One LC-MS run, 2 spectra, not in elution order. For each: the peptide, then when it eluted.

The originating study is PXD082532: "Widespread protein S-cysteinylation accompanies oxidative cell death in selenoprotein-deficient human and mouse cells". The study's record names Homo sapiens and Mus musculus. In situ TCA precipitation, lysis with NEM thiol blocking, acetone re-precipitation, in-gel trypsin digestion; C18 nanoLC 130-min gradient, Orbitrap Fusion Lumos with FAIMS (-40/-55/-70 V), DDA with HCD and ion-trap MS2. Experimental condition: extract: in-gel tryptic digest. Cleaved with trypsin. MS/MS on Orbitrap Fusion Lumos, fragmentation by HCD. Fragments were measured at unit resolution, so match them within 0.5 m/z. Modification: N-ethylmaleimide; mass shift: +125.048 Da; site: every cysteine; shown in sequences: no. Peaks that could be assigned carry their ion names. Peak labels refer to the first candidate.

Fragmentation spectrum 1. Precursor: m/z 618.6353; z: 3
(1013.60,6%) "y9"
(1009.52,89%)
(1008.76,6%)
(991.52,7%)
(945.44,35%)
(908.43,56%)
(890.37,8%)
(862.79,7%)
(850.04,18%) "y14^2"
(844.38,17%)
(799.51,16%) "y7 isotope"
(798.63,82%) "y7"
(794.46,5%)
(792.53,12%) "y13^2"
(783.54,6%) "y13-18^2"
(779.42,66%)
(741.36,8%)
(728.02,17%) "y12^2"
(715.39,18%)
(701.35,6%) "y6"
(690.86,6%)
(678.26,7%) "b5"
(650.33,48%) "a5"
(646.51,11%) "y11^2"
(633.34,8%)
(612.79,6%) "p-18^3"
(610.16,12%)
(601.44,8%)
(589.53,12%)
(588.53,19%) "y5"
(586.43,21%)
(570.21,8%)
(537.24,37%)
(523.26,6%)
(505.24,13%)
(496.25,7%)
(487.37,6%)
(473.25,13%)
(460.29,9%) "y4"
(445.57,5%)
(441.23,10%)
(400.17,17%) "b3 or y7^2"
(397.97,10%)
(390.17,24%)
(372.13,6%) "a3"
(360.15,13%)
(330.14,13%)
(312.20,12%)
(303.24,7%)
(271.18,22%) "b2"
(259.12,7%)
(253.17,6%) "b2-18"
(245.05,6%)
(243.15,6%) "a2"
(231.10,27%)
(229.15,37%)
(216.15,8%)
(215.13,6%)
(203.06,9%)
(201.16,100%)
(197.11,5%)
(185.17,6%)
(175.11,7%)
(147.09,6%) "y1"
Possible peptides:
1) (+42.01)-IDEYDYSKPIQGQQK (0.85)
Elution time: 42.8 minutes

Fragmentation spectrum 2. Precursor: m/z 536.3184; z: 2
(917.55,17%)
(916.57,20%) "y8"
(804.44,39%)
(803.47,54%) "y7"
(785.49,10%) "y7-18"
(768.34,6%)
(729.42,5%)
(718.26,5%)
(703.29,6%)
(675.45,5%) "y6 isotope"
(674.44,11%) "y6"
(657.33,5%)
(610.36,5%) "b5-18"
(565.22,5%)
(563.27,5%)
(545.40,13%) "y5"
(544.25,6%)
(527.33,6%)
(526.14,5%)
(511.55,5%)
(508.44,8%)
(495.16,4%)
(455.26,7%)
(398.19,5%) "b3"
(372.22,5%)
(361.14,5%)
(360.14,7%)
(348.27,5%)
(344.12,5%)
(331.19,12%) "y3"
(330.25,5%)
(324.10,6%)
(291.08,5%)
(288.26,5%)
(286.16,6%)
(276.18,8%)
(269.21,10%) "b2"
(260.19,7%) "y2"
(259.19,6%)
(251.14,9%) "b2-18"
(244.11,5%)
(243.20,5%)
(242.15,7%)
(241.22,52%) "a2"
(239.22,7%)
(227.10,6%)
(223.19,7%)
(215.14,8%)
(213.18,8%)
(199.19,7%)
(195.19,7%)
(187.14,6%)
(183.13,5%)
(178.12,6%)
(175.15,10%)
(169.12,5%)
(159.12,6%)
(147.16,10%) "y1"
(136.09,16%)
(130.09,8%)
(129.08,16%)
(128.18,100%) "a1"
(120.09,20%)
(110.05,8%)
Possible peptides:
1) (+42.01)-IIEETLALK (0.85)
Elution time: 96.4 minutes